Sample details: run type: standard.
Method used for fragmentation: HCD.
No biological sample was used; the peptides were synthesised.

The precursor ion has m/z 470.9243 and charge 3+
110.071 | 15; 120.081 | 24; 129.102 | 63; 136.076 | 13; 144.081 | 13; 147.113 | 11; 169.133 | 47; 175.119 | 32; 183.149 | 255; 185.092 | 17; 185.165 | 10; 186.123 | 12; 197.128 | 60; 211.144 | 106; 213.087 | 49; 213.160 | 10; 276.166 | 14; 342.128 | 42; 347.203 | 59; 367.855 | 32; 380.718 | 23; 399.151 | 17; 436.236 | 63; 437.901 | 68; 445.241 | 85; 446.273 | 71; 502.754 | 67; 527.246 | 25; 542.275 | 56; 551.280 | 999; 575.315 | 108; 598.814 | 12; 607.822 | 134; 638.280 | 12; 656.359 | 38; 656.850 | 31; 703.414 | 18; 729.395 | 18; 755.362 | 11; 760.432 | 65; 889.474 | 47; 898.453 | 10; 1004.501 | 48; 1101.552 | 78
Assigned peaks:
175.119 y1
276.166 y2
347.203 y3
446.273 y4
575.315 y5
703.414 y6
760.432 y7
380.718 y7^2
889.474 y8
445.241 y8^2
1004.501 y9
502.754 y9^2
1101.552 y10
551.280 y10^2
367.855 y10^3
607.822 y11^2
437.901 y12^3
197.128 b2
436.236 y8-H2O^2
542.275 y10-H2O^2
598.814 y11-H2O^2
169.133 a2
183.149 internal PL-CO
185.092 internal PD-CO
186.123 internal GK
211.144 internal PL
213.087 internal PD
342.128 internal PDE
399.151 internal PDEG
527.246 internal PDEGK
Ranking: {"VPLPDEGKEVATR": 0.99}
Theoretical neutral mass: 1409.7514 Da
Neutral mass: 1409.751 Da
Order not shown by the fragments: none